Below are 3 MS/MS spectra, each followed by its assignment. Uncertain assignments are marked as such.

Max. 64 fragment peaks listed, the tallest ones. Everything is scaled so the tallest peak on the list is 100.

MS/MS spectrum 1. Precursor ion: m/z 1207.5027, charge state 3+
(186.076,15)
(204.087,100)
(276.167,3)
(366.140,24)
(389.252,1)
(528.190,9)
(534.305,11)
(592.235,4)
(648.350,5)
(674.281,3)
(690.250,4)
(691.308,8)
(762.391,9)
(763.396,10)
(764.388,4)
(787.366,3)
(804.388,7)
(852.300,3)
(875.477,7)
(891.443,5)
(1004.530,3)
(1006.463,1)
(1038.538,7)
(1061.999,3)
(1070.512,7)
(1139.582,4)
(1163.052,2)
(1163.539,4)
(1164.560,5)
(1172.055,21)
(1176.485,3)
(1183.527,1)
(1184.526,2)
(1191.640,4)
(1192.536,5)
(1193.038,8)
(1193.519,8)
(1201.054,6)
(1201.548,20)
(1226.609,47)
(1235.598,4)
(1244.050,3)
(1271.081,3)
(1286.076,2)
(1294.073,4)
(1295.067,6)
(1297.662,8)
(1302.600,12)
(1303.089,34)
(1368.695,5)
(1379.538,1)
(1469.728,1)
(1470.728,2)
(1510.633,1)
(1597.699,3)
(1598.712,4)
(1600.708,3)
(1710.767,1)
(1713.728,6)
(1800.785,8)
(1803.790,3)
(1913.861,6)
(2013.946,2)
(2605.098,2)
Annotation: y4 at 534.305; y5 +N at 648.350; y6 +N at 762.391; y7 +L at 875.477; y8 +Y at 1038.538; y9 +T at 1139.582; y10 +S at 1226.609; y11 +A at 1297.662; y12 +A at 1368.695; y13 +T at 1469.728; y19²⁺ at 1070.512; b11 at 1176.485; y19-NH3²⁺ at 1061.999; oxonium HexNAc-H2O at 186.076; oxonium HexNAc at 204.087; oxonium HexHexNAc at 366.140; oxonium Hex2HexNAc at 528.190; Y0²⁺ at 1201.548; Y1²⁺ at 1303.089; y6 13C at 763.396; y13 13C at 1470.728
Assignment: M[+15.9949]DPPC[+57.0215]TN[+1216.4229]TTAASTYLNNPYVR via the M+2 peak (prob. 90%)
Chemical formula: C147H232N30O71S2
Backbone bonds with an ion: 11 of 20

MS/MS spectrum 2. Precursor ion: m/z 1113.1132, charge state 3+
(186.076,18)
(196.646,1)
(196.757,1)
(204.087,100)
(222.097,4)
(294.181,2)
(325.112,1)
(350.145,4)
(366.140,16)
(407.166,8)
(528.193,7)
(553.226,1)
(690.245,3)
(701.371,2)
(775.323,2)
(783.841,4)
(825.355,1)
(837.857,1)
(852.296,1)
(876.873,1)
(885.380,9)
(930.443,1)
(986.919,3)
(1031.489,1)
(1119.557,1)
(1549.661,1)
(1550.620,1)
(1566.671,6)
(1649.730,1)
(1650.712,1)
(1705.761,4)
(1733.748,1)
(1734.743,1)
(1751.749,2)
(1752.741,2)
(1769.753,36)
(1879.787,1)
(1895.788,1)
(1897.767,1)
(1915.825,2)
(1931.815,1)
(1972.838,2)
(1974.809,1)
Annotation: no ion series assigned
Assignment: unassigned

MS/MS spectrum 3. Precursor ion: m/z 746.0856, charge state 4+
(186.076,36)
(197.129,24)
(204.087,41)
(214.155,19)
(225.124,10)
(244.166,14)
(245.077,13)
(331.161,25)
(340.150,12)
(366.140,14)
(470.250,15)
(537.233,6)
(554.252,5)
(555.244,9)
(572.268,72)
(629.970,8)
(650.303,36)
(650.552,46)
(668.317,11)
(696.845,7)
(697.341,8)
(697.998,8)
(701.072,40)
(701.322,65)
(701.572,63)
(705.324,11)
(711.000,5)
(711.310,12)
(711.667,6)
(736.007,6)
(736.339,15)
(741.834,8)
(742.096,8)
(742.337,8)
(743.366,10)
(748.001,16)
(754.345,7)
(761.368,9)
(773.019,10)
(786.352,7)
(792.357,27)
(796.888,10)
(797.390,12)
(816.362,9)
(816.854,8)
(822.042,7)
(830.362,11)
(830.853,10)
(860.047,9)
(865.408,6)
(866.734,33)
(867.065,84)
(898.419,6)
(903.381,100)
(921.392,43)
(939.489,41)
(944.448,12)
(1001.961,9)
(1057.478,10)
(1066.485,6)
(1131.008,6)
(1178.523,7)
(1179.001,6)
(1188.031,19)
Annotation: no ion series assigned
Assignment: unknown

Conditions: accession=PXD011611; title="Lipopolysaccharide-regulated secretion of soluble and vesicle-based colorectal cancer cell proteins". Organism: Homo sapiens. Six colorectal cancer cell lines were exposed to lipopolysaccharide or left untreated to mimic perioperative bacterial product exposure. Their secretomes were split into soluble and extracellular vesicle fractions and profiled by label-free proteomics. The sample was digested using trypsin. Precursors were fragmented using HCD; instrument: Q Exactive.